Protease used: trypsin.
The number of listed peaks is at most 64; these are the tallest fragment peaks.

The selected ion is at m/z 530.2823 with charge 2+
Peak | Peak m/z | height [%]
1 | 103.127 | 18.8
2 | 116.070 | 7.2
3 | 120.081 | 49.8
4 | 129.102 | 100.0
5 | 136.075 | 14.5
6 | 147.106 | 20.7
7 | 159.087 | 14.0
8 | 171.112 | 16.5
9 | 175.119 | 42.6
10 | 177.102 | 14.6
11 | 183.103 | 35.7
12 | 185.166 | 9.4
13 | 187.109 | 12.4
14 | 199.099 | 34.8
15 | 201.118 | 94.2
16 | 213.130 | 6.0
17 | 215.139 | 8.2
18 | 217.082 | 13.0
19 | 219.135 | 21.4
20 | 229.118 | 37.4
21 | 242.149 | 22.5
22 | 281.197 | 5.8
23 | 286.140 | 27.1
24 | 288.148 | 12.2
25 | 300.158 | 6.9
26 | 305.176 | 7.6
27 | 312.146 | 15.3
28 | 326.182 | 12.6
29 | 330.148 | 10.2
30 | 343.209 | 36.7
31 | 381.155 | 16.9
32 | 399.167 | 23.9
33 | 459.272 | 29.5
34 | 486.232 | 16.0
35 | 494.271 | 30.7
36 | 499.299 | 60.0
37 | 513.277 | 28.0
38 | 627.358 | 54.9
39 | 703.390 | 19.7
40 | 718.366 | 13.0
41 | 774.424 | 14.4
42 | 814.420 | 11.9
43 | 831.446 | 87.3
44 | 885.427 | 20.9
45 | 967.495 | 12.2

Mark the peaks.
[(175.119, "y1 +R"), (343.209, "y3 +PA"), (499.299, "y5 +GV"), (627.358, "y6 +Q"), (774.424, "y7 +F"), (831.446, "y8 +G"), (229.118, "b2 +DL"), (286.140, "b3 +G"), (326.182, "y3-NH3"), (120.081, "F immonium")]

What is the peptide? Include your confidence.
DLGFQGVPAR [very high]

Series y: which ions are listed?
y1, y3, y5, y6, y7 and y8.

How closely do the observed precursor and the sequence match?
With a calculated m/z of 530.2827, the error comes to -0.8 ppm.